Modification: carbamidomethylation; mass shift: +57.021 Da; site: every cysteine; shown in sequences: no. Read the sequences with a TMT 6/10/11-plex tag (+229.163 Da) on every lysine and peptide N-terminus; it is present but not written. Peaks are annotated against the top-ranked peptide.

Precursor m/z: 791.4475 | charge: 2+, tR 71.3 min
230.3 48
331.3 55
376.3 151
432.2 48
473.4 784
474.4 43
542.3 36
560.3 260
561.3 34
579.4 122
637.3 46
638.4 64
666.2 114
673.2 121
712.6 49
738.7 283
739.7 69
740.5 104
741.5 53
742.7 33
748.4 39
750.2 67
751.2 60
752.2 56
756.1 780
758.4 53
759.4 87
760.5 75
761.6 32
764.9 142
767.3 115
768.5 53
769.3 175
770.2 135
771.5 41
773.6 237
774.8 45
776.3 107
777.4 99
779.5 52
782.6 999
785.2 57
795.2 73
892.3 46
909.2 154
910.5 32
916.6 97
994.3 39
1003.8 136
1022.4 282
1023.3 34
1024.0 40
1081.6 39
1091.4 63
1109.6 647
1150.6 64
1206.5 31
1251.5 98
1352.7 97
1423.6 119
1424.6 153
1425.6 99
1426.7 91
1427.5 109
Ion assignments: {"p-H2O++": 782.6, "y2": 473.4, "b8": 1109.6, "b7": 1022.4, "y3": 560.3, "y5-H2O": 769.3, "b6": 909.2, "y1": 376.3, "b3": 579.4, "y4": 673.2, "a5": 767.3, "b4": 666.2, "y9": 1251.5, "y6": 916.6, "a4": 638.4, "y8": 1150.6, "b1": 331.3, "b2": 432.2, "b6-NH3": 892.3, "y2 isotope": 474.4, "a8": 1081.6, "y3-H2O": 542.3, "b7 isotope": 1023.3, "b9": 1206.5}
Peptide matches:
1. TTFSENLSPK | confident
Mods: only the fixed ones
Elemental formula: C65[13C]8H118N14[15N]2O22
Calculated monoisotopic mass: 1580.8816 Da
Precursor mass error: -0.7 ppm
Backbone bonds with an ion: 8 of 9
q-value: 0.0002
Protein: Bridge-like lipid transfer protein family member 1 (Bltp1, A2AAE1)
Neutral mass: 1580.880 Da
Order not fixed by the main ion series: E5-N6

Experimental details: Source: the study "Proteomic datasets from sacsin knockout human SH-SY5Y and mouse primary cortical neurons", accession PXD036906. The sample under study is from Mus musculus. The digestion used trypsin. Dissociation method: CID. The fragment scans are low resolution (about ±0.5 m/z).